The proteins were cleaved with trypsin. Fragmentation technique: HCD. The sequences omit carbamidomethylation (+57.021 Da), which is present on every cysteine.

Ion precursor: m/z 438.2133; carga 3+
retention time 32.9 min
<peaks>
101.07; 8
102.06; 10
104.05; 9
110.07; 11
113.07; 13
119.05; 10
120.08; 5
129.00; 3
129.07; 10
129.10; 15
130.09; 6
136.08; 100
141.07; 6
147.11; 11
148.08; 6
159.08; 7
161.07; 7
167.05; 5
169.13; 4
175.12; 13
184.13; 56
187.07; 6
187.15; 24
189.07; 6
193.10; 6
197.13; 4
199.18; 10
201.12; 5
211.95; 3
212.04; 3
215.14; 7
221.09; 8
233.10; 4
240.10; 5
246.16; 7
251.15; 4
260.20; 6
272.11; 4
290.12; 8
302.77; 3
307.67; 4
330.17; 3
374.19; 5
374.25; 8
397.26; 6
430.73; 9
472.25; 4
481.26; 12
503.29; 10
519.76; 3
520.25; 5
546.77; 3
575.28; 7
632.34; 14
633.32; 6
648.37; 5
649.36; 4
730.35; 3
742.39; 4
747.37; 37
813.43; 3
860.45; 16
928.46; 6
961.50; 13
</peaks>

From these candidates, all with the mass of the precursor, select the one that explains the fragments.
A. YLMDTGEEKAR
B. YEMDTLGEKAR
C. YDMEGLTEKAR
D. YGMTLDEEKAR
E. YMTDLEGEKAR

D fits best.

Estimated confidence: 99%
Assignments: y1 at 175.12, y2 at 246.16, y3 at 374.25, y4 at 503.29, y5 at 632.34, y6 at 747.37, y6++ at 374.19, y7 at 860.45, y7++ at 430.73, y8 at 961.50, y8++ at 481.26, y9++ at 546.77, y10++ at 575.28, b2 at 221.09, y5-H2O++ at 307.67, y6-NH3 at 730.35, y8-H2O++ at 472.25, a2 at 193.10, internal GM-CO at 161.07, internal TL-CO at 187.15, internal GM at 189.07, internal TL-H2O at 197.13, internal TL at 215.14, internal MT at 233.10, internal GMT-H2O at 272.11, internal GMT at 290.12, internal TLD at 330.17, imm. E at 102.06, imm. M at 104.05, imm. Y at 136.08